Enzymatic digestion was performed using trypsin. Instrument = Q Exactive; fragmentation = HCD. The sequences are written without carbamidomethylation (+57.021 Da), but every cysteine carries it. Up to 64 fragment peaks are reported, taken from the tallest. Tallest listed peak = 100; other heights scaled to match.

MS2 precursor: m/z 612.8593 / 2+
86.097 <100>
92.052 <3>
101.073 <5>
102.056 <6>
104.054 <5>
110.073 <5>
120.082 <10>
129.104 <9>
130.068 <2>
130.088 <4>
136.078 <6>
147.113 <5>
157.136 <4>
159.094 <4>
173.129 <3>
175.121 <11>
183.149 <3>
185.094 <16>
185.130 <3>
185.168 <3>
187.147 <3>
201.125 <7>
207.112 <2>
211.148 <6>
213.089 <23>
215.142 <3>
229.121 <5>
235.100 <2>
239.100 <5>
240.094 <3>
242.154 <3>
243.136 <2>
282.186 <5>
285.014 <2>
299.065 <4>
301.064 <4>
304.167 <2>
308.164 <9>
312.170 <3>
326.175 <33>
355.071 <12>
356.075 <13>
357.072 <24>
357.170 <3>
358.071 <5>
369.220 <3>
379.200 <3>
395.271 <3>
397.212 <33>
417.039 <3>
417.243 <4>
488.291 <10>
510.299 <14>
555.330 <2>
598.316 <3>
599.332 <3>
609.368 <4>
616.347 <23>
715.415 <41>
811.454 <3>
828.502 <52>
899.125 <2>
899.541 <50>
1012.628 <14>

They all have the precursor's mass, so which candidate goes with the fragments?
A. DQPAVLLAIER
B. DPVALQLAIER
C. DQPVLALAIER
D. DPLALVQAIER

Option D. Matched ions (b and y): 5 for A, 7 for B, 5 for C and 13 for D.

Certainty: high
Fragment annotation: 175.121 y1 +R; 304.167 y2 +E; 488.291 y4 +AI; 616.347 y5 +Q; 715.415 y6 +V; 828.502 y7 +L; 899.541 y8 +A; 1012.628 y9 +L; 213.089 b2 +DP; 326.175 b3 +L; 397.212 b4 +A; 510.299 b5 +L; 609.368 b6 +V; 308.164 b3-H2O; 379.200 b4-H2O; 185.094 a2; 369.220 a4; 157.136 int. LA-CO; 185.130 int. LA; 211.148 int. PL; 215.142 int. IE-CO; 243.136 int. IE; 282.186 int. PLA; 395.271 int. PLAL; 86.097 immonium L/I; 101.073 immonium Q; 102.056 immonium E